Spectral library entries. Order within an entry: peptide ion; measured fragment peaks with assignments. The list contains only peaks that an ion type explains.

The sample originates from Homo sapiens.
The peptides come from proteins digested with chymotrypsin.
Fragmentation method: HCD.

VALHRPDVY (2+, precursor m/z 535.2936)
110.07 [286] = imm H
136.08 [217] = imm Y
143.12 [307] = a(2)
157.13 [82] = int(AL-CO)
171.11 [466] = b(2)
182.08 [303] = y(1)
185.13 [55] = int(AL)
213.09 [78] = int(PD)
223.16 [32] = int(LH-CO)
251.15 [60] = int(LH)
254.16 [32] = int(RP)
281.15 [77] = y(2)
284.20 [33] = b(3)
294.17 [80] = int(HR)
312.16 [79] = int(PDV)
322.19 [46] = int(ALH)
369.19 [47] = int(RPD)
393.26 [66] = a(4)
393.70 [639] = y(6)²⁺
395.22 [603] = b(7)²⁺
407.25 [67] = int(LHR)
421.26 [56] = b(4)
441.24 [30] = y(7)-H2O²⁺
444.76 [131] = b(8)²⁺
450.24 [427] = y(7)²⁺
478.29 [45] = int(ALHR)
485.76 [390] = y(8)²⁺
493.23 [114] = y(4)
506.25 [161] = int(HRPD)
577.36 [119] = b(5)
649.33 [449] = y(5)
772.41 [30] = b(7)-NH3
786.39 [1000] = y(6)
789.44 [307] = b(7)
888.51 [89] = b(8)
899.47 [644] = y(7)
970.51 [284] = y(8)
Match probability: 0.99

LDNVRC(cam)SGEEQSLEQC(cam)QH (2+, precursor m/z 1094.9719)
156.08 [575] = y(1)
266.12 [91] = y(2)-H2O
267.11 [173] = y(2)-NH3
284.14 [82] = y(2)
289.10 [85] = int(QC(cam))
343.16 [37] = b(3)
417.16 [57] = int(QC(cam)Q)
426.16 [31] = y(3)-H2O
427.14 [65] = y(3)-NH3
444.17 [329] = y(3)
458.23 [23] = int(EQSL)
546.20 [24] = int(EQC(cam)Q)
554.21 [76] = y(4)-H2O
555.20 [172] = y(4)-NH3
572.22 [227] = y(4)
598.33 [120] = b(5)
679.29 [42] = b(12)-H2O²⁺
683.26 [76] = y(5)-H2O
684.24 [26] = y(5)-NH3
688.30 [59] = b(12)²⁺
701.27 [287] = y(5)
735.84 [24] = b(13)-H2O²⁺
758.36 [45] = b(6)
809.36 [49] = b(14)²⁺
814.35 [150] = y(6)
845.39 [58] = b(7)
873.39 [40] = b(15)²⁺
874.36 [60] = y(14)²⁺
884.36 [24] = y(7)-NH3
901.38 [226] = y(7)
923.89 [56] = y(15)²⁺
953.41 [45] = b(16)²⁺
972.40 [123] = y(16)-NH3²⁺
980.92 [478] = y(16)²⁺
1008.92 [26] = b(17)-NH3²⁺
1011.43 [26] = y(8)-H2O
1012.42 [85] = y(8)-NH3
1017.44 [68] = b(17)²⁺
1029.44 [76] = y(8)
1029.92 [21] = y(17)-NH3²⁺
1031.46 [242] = b(9)
1038.43 [52] = y(17)²⁺
1085.97 [377] = parent-H2O²⁺
1086.46 [1000] = parent-NH3²⁺
1132.50 [44] = a(10)
1140.47 [43] = y(9)-H2O
1158.48 [128] = y(9)
1160.50 [312] = b(10)
1260.56 [73] = a(11)
1287.53 [38] = y(10)
1288.56 [352] = b(11)
1344.55 [58] = y(11)
1347.60 [30] = a(12)
1357.58 [36] = b(12)-H2O
1375.59 [194] = b(12)
1431.58 [41] = y(12)
1460.68 [136] = a(13)
1470.66 [25] = b(13)-H2O
1471.66 [33] = b(13)-NH3
1488.67 [392] = b(13)
1589.72 [88] = a(14)
1591.61 [80] = y(13)
1599.70 [22] = b(14)-H2O
1600.70 [34] = b(14)-NH3
1617.71 [593] = b(14)
1717.78 [92] = a(15)
1728.75 [27] = b(15)-NH3
1745.77 [380] = b(15)
1747.72 [32] = y(14)
1877.81 [85] = a(16)
1888.78 [31] = b(16)-NH3
1905.80 [179] = b(16)
Match probability: 0.99

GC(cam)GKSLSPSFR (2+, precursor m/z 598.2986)
120.08 [24] = imm F
133.04 [19] = imm C(cam)
173.13 [19] = int(SL-CO)
175.12 [58] = y(1)
186.12 [285] = int(GK)
190.06 [54] = a(2)
201.12 [15] = int(SL)
216.13 [13] = int(KS)
218.06 [122] = b(2)
275.08 [43] = b(3)
297.15 [14] = y(5)²⁺
322.19 [15] = y(2)
346.15 [44] = int(C(cam)GK)
385.17 [20] = b(4)-H2O
403.18 [57] = b(4)
419.19 [16] = int(SPSF)
461.26 [80] = y(8)²⁺
480.77 [31] = y(9)-H2O²⁺
489.25 [45] = y(4)-NH3
489.77 [86] = y(9)²⁺
490.21 [77] = b(5)
506.27 [226] = y(4)
569.79 [73] = y(10)²⁺
575.30 [36] = y(5)-H2O
576.28 [13] = y(5)-NH3
585.28 [20] = b(6)-H2O
589.29 [53] = parent-H2O²⁺
593.30 [359] = y(5)
603.29 [49] = b(6)
690.32 [46] = b(7)
706.39 [268] = y(6)
775.41 [64] = y(7)-H2O
793.42 [1000] = y(7)
921.51 [79] = y(8)
978.54 [338] = y(9)
Match probability: 0.99

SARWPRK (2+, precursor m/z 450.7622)
112.09 [144] = imm R-NH3
129.10 [987] = y(1)-H2O
131.08 [299] = a(2)
147.11 [56] = y(1)
159.08 [264] = b(2)
298.15 [125] = b(3)-NH3
315.18 [310] = b(3)
363.21 [95] = y(5)-NH3²⁺
369.20 [61] = b(6)-NH3²⁺
377.71 [213] = b(6)²⁺
400.27 [215] = y(3)
441.76 [102] = parent-H2O²⁺
442.25 [1000] = parent-NH3²⁺
501.26 [214] = b(4)
569.32 [61] = y(4)-NH3
586.35 [308] = y(4)
725.42 [141] = y(5)-NH3
737.38 [71] = b(6)-NH3
Match probability: 0.95

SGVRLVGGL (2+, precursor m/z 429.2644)
112.09 [54] = imm R-NH3
117.07 [69] = a(2)
132.10 [1000] = y(1)
145.06 [150] = b(2)
171.11 [144] = y(2)-H2O
189.12 [572] = y(2)
246.14 [136] = y(3)
400.23 [421] = b(4)
485.32 [265] = a(5)
513.31 [311] = b(5)
584.39 [726] = a(6)
612.38 [412] = b(6)
614.40 [199] = y(6)
641.41 [145] = a(7)
669.40 [374] = b(7)
698.43 [421] = a(8)
713.47 [83] = y(7)
726.43 [883] = b(8)
770.49 [129] = y(8)
Match probability: 0.99